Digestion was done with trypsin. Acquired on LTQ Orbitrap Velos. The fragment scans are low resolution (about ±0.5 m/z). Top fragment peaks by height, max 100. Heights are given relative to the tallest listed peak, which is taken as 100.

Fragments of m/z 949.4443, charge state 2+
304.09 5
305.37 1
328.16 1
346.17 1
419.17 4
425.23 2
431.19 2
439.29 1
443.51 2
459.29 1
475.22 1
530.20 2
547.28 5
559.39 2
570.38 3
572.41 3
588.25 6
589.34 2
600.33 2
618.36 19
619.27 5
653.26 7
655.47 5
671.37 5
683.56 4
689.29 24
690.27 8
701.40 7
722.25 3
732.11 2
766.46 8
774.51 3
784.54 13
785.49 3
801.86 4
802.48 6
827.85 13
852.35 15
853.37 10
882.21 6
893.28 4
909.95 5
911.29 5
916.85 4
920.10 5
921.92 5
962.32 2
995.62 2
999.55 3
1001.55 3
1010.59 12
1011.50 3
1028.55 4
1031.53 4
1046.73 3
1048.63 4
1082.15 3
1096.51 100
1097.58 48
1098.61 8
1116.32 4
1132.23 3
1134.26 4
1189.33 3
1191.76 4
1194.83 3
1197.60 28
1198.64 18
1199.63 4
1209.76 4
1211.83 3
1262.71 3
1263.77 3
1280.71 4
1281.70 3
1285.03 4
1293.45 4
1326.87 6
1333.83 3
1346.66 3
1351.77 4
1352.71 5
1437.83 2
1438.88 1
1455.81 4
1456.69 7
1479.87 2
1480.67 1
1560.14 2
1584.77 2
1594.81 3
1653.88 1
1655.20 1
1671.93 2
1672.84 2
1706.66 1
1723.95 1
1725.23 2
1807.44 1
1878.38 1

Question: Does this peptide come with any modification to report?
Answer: No, nothing to report.

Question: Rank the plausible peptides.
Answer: ILSEEETPFYAAQDER (firm, 99%)

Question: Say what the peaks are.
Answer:
* 304.09 = y2 +ER
* 419.17 = y3 +D
* 547.28 = y4 +Q
* 618.36 = y5 +A
* 689.29 = y6 +A
* 852.35 = y7 +Y
* 999.55 = y8 +F
* 1096.51 = y9 +P
* 1197.60 = y10 +T
* 1455.81 = y12 +EE
* 1584.77 = y13 +E
* 572.41 = b5
* 701.40 = b6 +E
* 802.48 = b7 +T
* 1046.73 = b9 +PF
* 1209.76 = b10 +Y
* 1280.71 = b11 +A
* 1351.77 = b12 +A
* 1479.87 = b13 +Q
* 1594.81 = b14 +D
* 600.33 = y5-H2O
* 671.37 = y6-H2O
* 425.23 = b4-H2O
* 784.54 = b7-H2O
* 1028.55 = b9-H2O
* 1262.71 = b11-H2O
* 774.51 = a7
* 827.85 = y14-H2O++ or y14-NH3++
* 619.27 = y5 isotope
* 690.27 = y6 isotope
* 785.49 = b7-H2O isotope
* 853.37 = y7 isotope
* 1097.58 = y9 isotope
* 1198.64 = y10 isotope
* 1281.70 = b11 isotope
* 1480.67 = b13 isotope

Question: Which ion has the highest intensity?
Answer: m/z: 1096.51 | Ion: y9 | Description: the last 9 residues (PFYAAQDER), charge 1+